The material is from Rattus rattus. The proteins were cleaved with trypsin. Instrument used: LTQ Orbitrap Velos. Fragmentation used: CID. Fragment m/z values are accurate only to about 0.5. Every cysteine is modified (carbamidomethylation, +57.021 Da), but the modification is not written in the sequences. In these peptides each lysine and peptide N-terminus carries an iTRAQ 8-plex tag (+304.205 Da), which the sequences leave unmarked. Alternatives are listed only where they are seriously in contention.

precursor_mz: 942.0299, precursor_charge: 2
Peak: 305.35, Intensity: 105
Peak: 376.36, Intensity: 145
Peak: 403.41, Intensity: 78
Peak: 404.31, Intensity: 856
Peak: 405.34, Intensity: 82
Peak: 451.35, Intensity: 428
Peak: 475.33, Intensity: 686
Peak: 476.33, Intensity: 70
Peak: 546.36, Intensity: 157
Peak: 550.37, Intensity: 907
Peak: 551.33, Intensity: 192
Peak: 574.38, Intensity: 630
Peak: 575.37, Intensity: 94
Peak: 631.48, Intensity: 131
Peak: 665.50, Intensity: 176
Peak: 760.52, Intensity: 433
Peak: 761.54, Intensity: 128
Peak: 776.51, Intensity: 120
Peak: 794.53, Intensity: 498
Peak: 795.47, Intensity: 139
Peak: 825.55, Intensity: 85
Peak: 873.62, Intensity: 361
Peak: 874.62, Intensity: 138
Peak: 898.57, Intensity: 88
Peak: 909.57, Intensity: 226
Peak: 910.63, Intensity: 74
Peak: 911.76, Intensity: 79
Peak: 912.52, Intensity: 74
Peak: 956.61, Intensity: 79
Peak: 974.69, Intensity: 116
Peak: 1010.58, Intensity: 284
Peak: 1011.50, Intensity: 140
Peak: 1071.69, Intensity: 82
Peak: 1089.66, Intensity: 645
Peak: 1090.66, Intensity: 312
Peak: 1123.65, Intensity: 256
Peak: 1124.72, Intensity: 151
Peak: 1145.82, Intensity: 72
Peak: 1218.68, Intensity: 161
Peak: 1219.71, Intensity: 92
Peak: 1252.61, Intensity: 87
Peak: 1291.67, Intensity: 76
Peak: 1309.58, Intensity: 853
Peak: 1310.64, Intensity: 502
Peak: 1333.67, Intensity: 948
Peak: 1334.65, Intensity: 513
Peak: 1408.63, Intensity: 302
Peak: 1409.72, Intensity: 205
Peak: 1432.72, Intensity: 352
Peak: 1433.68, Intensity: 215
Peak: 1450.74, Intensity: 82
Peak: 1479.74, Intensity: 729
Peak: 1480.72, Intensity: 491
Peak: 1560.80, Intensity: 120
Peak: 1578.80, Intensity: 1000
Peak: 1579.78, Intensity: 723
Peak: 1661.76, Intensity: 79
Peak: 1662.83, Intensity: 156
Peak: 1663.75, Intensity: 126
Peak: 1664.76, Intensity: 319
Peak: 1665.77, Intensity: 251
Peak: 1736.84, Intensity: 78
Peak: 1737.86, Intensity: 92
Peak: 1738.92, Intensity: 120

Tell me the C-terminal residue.
K = lysine.

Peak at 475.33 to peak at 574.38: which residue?
The gap equals 99.05 and corresponds to valine (V), which has a residue mass of 99.07.

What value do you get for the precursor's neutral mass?
The calculation (m/z − 1.00728) × 2 returns 1882.045 Da.

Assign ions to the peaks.
y1 451.35
y2 550.37
y3 665.50
y4 794.53
y5 909.57
y6 1010.58
y7 1123.65
y8 1252.61
y9 1309.58
y10 1408.63
y11 1479.74
b1 404.31
b2 475.33
b3 574.38
b4 631.48
b5 760.52
b6 873.62
b7 974.69
b8 1089.66
b9 1218.68
b10 1333.67
b11 1432.72
y4-H2O 776.51
y9-H2O 1291.67
b7-H2O 956.61
b8-H2O 1071.69
a1 376.36
a3 546.36
b1+i 405.34
b2+i 476.33
y2+i 551.33
b3+i 575.37
b5+i 761.54
y4+i 795.47
b6+i 874.62
y5+i 910.63
y6+i 1011.50
b8+i 1090.66
y7+i 1124.72
b9+i 1219.71
y9+i 1310.64
b10+i 1334.65
y10+i 1409.72
b11+i 1433.68
y11+i 1480.72

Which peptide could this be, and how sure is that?
1. VAVGELTDEDVK (prob. 0.99)

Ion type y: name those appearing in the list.
y1, y2, y3, y4, y5, y6, y7, y8, y9, y10 and y11.

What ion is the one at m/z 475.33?
The peak at m/z 475.33 comes from b2, that is, the first 2 residues (VA), charge 1+.

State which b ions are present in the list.
b1, b2, b3, b4, b5, b6, b7, b8, b9, b10 and b11.